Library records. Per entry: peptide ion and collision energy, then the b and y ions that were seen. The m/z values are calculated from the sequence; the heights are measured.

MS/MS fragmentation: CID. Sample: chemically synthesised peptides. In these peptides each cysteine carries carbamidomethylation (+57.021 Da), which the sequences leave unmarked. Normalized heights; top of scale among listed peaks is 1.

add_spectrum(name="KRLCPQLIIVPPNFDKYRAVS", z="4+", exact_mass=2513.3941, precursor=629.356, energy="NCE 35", MZ=[205.118,219.128,241.810,276.155,280.152,285.203,298.164,299.509,328.189,329.175,337.204,362.211,367.189,374.899,392.218,398.287,399.540,419.725,431.891,440.272,448.760,464.914,472.623,493.259,505.302,540.303,550.280,558.318,559.660,561.844,577.998,598.003,598.807,611.379,620.684,647.333,653.035,655.371,695.056,696.867,706.379,723.415,753.409,765.453,783.429,796.107,803.791,809.951,838.442,866.493,896.501,896.513,930.523,960.548,985.510,1009.598,1099.553,1115.606,1122.682,1196.606,1221.750,1293.659,1392.727], ab=[0.03,0.01,0.01,0.01,0.01,0.01,0.01,0.01,0.02,0.01,0.03,0.03,0.02,0.02,0.12,0.02,0.01,0.02,0.09,0.11,0.20,0.03,0.02,0.03,0.49,0.05,0.04,0.09,0.05,0.32,0.18,0.10,0.10,0.95,0.45,1.00,0.06,0.03,0.01,0.48,0.02,0.04,0.80,0.08,0.05,0.04,0.05,0.52,0.03,0.18,0.22,0.22,0.01,0.01,0.02,0.03,0.01,0.01,0.01,0.01,0.01,0.03,0.01], annotation=["y2","b5(3+)","y6(3+)","y3","y7(3+)","b2","y5(2+)","b7(3+)","b5(2+)","y8(3+)","b8(3+)","y6(2+)","y9(3+)","b9(3+)","b6(2+)","b3","y10(3+)","y7(2+)","y11(3+)","b11(3+)","b7(2+)","y12(3+)","b12(3+)","y8(2+)","b8(2+)","y14(3+)","y9(2+)","b4","b14(3+)","b9(2+)","y15(3+)","b15(3+)","y10(2+)","b10(2+)","y16(3+)","y11(2+)","y17(3+)","b5","b17(3+)","y12(2+)","y18(3+)","y6","y13(2+)","b13(2+)","b6","y20(3+)","b20(3+)","y14(2+)","y7","y15(2+)","b15(2+)","b7","y16(2+)","b16(2+)","y8","b8","y9","y19(2+)","b9","y10","b10","y11","y12"])

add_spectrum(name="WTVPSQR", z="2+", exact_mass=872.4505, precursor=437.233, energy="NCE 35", MZ=[175.119,244.135,288.134,293.669,303.178,344.193,387.203,390.210,484.255,487.262,571.287,586.331,687.378,699.346], ab=[0.01,0.11,0.23,0.05,0.01,0.01,0.08,0.03,0.01,1.00,0.01,0.54,0.07,0.01], annotation=["y1","y4(2+)","b2","y5(2+)","y2","y6(2+)","b3","y3","b4","y4","b5","y5","y6","b6"])

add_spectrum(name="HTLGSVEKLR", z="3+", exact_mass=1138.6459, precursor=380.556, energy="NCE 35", MZ=[120.061,175.119,205.113,208.653,239.114,248.629,273.174,288.203,298.164,322.708,352.198,362.685,366.224,394.735,409.219,416.298,451.277,483.274,496.251,501.801,545.341,595.320,644.409,724.362,731.441,788.462,852.457], ab=[0.01,0.07,0.01,0.08,0.18,0.04,0.05,0.24,0.03,0.10,0.02,0.04,0.11,0.12,0.03,0.37,0.61,0.04,0.21,1.00,0.46,0.10,0.03,0.07,0.01,0.06,0.01], annotation=["b2(2+)","y1","b4(2+)","y3(2+)","b2","b5(2+)","y4(2+)","y2","b6(2+)","y5(2+)","b3","b7(2+)","y6(2+)","y7(2+)","b4","y3","y8(2+)","b9(2+)","b5","y9(2+)","y4","b6","y5","b7","y6","y7","b8"])

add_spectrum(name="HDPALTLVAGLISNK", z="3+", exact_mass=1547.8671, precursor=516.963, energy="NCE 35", MZ=[147.113,211.095,231.140,253.093,261.156,287.682,316.192,318.161,348.188,350.146,351.711,374.703,401.245,421.183,424.237,457.787,459.756,461.272,488.267,508.311,534.267,544.809,564.853,574.356,600.372,601.351,631.377,635.315,644.867,648.898,701.888,702.414,706.411,748.399,801.483,847.467,914.567,918.504,975.526,1015.615,1088.610,1201.694], ab=[0.01,0.01,0.01,0.01,0.12,0.01,0.01,0.01,0.25,0.01,0.04,0.15,0.05,0.01,0.69,0.02,1.00,0.20,0.25,0.04,0.02,0.19,0.01,0.07,0.01,0.62,0.48,0.06,0.20,0.01,0.01,0.24,0.01,0.09,0.06,0.02,0.01,0.01,0.04,0.01,0.01,0.01], annotation=["y1","b4(2+)","y4(2+)","b2","y2","y5(2+)","y6(2+)","b6(2+)","y3","b3","y7(2+)","b7(2+)","y8(2+)","b4","b8(2+)","y9(2+)","b9(2+)","y4","b10(2+)","y10(2+)","b5","b11(2+)","y11(2+)","y5","y12(2+)","b12(2+)","y6","b6","b13(2+)","y13(2+)","b14(2+)","y7","y14(2+)","b7","y8","b8","y9","b9","b10","y10","b11","b12"])

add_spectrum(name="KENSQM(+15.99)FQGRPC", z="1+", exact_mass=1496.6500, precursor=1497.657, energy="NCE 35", MZ=[432.202,459.220,489.224,587.278,734.314,764.351,881.382,911.386,1009.441,1039.445,1066.462,1222.563,1319.616,1369.562], ab=[0.01,0.01,0.01,0.01,0.01,0.01,0.01,0.01,0.01,0.01,0.01,1.00,0.01,0.01], annotation=["y3","b4","y4","b5","b6","y6","b7","y7","b8","y8","b9","b10","b11","y11"])

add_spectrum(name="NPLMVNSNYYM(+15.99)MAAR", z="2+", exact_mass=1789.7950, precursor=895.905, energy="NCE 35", MZ=[317.193,325.187,448.234,456.228,461.202,518.223,555.296,595.269,668.295,669.339,733.815,756.371,758.332,790.357,838.883,870.414,921.396,1033.477,1035.439,1122.471,1196.541,1236.514,1335.582,1343.576,1466.623,1474.616,1545.653,1579.707,1616.691], ab=[0.09,0.27,0.14,0.31,0.01,0.01,0.30,0.20,0.06,0.17,0.06,0.20,0.34,0.34,0.54,0.16,0.21,0.12,0.31,0.50,0.09,1.00,0.72,0.09,0.37,0.05,0.09,0.02,0.08], annotation=["y3","b3","y4","b4","y7(2+)","y8(2+)","b5","y5","y11(2+)","b6","y12(2+)","b7","y6","y13(2+)","y14(2+)","b8","y7","b9","y8","y9","b10","y10","y11","b11","y12","b12","b13","y13","b14"])

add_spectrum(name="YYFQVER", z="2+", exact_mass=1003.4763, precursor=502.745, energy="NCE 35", MZ=[175.119,304.162,327.134,339.682,403.230,421.214,474.202,531.289,602.261,678.357,701.329,830.372,841.420], ab=[0.01,0.06,0.34,0.03,0.09,0.01,0.07,0.14,0.04,1.00,0.04,0.03,0.05], annotation=["y1","y2","b2","y5(2+)","y3","y6(2+)","b3","y4","b4","y5","b5","b6","y6"])

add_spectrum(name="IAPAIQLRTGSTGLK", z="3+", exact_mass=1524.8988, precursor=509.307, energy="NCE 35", MZ=[147.113,185.128,253.153,260.197,282.181,317.218,332.187,353.218,410.238,418.266,432.277,466.302,466.780,482.801,530.809,554.827,562.320,587.351,594.361,605.351,622.870,633.862,663.367,671.396,690.404,706.915,707.445,819.468,1021.615], ab=[0.01,0.05,0.01,0.01,0.01,0.01,0.01,0.01,0.01,0.01,0.01,0.01,0.01,0.01,0.01,0.01,0.01,0.02,0.01,0.01,0.02,0.01,0.01,1.00,0.01,0.02,0.02,0.01,0.01], annotation=["y1","b2","y5(2+)","y2","b3","y3","y7(2+)","b4","y8(2+)","y4","b8(2+)","b5","y9(2+)","b9(2+)","y10(2+)","b11(2+)","y6","y11(2+)","b6","b12(2+)","y12(2+)","b13(2+)","y7","y13(2+)","b14(2+)","y14(2+)","b7","y8","b10"])

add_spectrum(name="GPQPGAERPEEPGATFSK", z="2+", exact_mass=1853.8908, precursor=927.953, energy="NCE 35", MZ=[283.140,380.193,381.213,437.214,482.261,483.232,508.251,553.298,574.770,609.809,610.320,623.297,637.294,651.807,674.331,687.326,707.372,737.850,738.360,786.886,793.395,811.384,836.415,850.916,854.900,965.457,1019.490,1062.510,1148.533,1218.611,1245.586,1302.607,1347.654,1373.644,1418.691,1474.692,1475.713,1572.765,1621.760,1700.824,1708.792], ab=[0.01,0.01,0.06,0.01,0.07,0.01,0.01,0.03,0.01,0.01,0.02,0.01,0.04,0.01,0.01,0.01,0.55,0.06,0.05,1.00,0.15,0.10,0.13,0.08,0.13,0.01,0.20,0.15,0.63,0.10,0.01,0.02,0.03,0.12,0.02,0.07,0.07,0.24,0.05,0.01,0.02], annotation=["b3","b4","y3","b5","y4","y9(2+)","b6","y5","b11(2+)","y11(2+)","y6","b12(2+)","b7","b13(2+)","y12(2+)","b14(2+)","y7","b15(2+)","y14(2+)","y15(2+)","b8","b16(2+)","y8","y16(2+)","b17(2+)","y9","b10","y10","b11","y11","b12","b13","y12","b14","y13","b15","y14","y15","b16","y16","b17"])

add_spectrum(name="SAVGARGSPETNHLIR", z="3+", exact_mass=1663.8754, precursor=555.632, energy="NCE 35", MZ=[159.076,175.119,201.147,258.145,269.677,288.203,315.166,326.698,343.683,377.222,386.203,392.209,401.287,456.730,490.270,507.254,538.346,542.305,562.296,564.276,599.326,632.805,640.347,652.389,675.865,686.358,689.347,704.376,745.889,753.910,789.429,882.479,912.453,979.532,1013.501,1066.564,1123.585,1127.544], ab=[0.01,0.04,0.01,0.06,0.06,0.06,0.01,0.03,0.01,0.11,0.01,0.01,0.14,0.01,0.11,0.03,0.17,0.02,0.01,0.01,0.03,0.13,0.03,0.10,0.06,0.22,0.12,1.00,0.20,0.78,0.07,0.02,0.12,0.03,0.02,0.01,0.01,0.04], annotation=["b2","y1","y3(2+)","b3","y4(2+)","y2","b4","y5(2+)","b8(2+)","y6(2+)","b5","b9(2+)","y3","b10(2+)","y8(2+)","b11(2+)","y4","b6","y10(2+)","b12(2+)","b7","b13(2+)","y11(2+)","y5","y12(2+)","b8","b14(2+)","y13(2+)","b15(2+)","y14(2+)","y15(2+)","y7","b10","y8","b11","y9","y10","b12"])

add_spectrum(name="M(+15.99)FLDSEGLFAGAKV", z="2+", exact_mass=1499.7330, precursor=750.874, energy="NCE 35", MZ=[246.181,295.111,317.218,353.218,374.240,408.195,445.277,446.250,523.222,547.280,592.345,603.822,610.254,677.356,705.429,739.297,762.451,796.318,891.493,909.402,978.525,1056.471,1093.552,1127.508,1184.529,1206.636,1255.566,1353.705,1383.661], ab=[0.12,0.25,0.05,0.03,0.29,0.49,0.40,0.07,0.37,0.10,0.66,0.21,0.27,0.32,0.55,0.21,0.56,0.43,0.32,0.25,0.52,0.25,1.00,0.33,0.12,0.55,0.39,0.05,0.01], annotation=["y2","b2","y3","y7(2+)","y4","b3","y5","y9(2+)","b4","y11(2+)","y6","y12(2+)","b5","y13(2+)","y7","b6","y8","b7","y9","b8","y10","b9","y11","b10","b11","y12","b12","y13","b13"])